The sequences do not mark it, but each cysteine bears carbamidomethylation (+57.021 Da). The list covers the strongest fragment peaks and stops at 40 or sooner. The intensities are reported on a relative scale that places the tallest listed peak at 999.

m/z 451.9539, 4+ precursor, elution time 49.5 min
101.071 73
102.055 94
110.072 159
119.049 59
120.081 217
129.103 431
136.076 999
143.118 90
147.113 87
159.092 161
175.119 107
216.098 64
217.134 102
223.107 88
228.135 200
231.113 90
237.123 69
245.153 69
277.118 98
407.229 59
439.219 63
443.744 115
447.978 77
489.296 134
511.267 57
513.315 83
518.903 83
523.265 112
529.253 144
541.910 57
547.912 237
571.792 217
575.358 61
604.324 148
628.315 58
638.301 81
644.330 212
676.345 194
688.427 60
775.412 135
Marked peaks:
147.113	y1
489.296	y3
245.153	y3(2+)
604.324	y4
439.219	y6(2+)
523.265	y8(2+)
571.792	y9(2+)
518.903	y12(3+)
547.912	y13(3+)
129.103	y1-H2O
223.107	a2
110.072	Imm-H
136.076	Imm-Y
159.092	Imm-W
Top hit: YSCDHPPASWDWRK
Match probability: 0.99
Mass error: +4.3 ppm
Cleavages seen: 8 of 13
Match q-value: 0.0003
Precursor neutral mass: 1803.786 Da
Termini: one end was not made by the enzyme
Stretches of unproven order: C3-H5, P7-A8, S9-W10, W12-R13

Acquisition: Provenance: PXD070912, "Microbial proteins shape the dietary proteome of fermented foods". The sample: material: tempeh; extract: SDS lysate, S-Trap tryptic peptides. Protease for the digest: trypsin. Instrument: Orbitrap Exploris 480 (fragmentation by HCD).